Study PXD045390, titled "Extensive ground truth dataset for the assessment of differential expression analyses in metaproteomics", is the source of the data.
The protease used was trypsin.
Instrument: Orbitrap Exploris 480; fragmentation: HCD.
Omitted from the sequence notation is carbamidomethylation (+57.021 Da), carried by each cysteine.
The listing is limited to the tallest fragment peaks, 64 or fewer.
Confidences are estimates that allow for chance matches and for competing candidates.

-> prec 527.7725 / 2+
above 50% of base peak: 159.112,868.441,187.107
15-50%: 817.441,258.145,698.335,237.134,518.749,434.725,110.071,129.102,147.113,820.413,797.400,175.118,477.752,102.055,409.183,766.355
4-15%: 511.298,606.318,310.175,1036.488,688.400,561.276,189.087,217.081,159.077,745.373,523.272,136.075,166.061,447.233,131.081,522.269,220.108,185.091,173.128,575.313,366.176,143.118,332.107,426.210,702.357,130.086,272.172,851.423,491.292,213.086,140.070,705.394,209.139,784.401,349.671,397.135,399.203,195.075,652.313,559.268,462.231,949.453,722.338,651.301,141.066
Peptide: SVAVHNHYK (99%)
Modified residues: none
Elemental formula: C47H71N15O13
Calculated mass: 1053.5356 Da
Share of listed intensity explained: 51%
Precursor neutral mass: 1053.530 Da
Order taken from the database: S1-V2
Annotated peaks:
ion	m/z
a2+	159.11
y7+	868.44
b2+	187.11
b3+	258.15
y5+	698.34
int. VH	237.13
y7++	434.73
Imm-H	110.07
y1-H2O+	129.10
y1+	147.11
y6+	797.40
y2+	310.18
y4+	561.28
b7+	745.37
Imm-Y	136.08
y3+	447.23
y7-NH3++	426.21
y1-NH3+	130.09
int. VH-CO	209.14
y5++	349.67
y6++	399.20